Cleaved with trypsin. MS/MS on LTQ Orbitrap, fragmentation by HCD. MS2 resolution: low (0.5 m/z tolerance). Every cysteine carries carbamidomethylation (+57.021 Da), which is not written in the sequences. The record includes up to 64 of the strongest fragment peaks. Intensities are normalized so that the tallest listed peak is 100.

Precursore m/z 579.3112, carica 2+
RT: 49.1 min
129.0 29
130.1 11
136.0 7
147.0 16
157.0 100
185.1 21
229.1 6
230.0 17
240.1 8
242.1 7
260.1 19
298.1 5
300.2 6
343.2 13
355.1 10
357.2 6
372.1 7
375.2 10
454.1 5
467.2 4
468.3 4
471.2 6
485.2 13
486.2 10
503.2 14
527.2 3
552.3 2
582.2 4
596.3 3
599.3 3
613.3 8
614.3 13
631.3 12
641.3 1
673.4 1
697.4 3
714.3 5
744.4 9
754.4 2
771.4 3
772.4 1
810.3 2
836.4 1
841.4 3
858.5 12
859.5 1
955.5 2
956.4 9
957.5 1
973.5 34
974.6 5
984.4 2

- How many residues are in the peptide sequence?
  10 residues.

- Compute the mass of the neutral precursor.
  1156.608 Da, calculated as (m/z − 1.00728) × 2.

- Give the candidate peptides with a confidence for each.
  - AIDNLQQDLK (prob. 99%)

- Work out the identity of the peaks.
  y1-H2O (129.0) | y1 (147.0) | a2 (157.0) | b2 (185.1) | y2-H2O (242.1) | y2 (260.1) | b3 (300.2) | y3-H2O (357.2) | y3 (375.2) | y4-H2O (485.2) | y4 (503.2) | b5 (527.2) | y5-H2O (613.3) | y5-NH3 (614.3) | y5 (631.3) | y6 (744.4) | y7-NH3 (841.4) | y7 (858.5) | y7 13C (859.5) | y8-H2O (955.5) | y8-NH3 (956.4) | y8-NH3 13C (957.5) | y8 (973.5) | y8 13C (974.6)

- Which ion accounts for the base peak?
  The signal at m/z 157.0 is annotated a2: the first 2 residues (AI), charge 1+, minus CO.

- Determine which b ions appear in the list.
  b2, b3 and b5.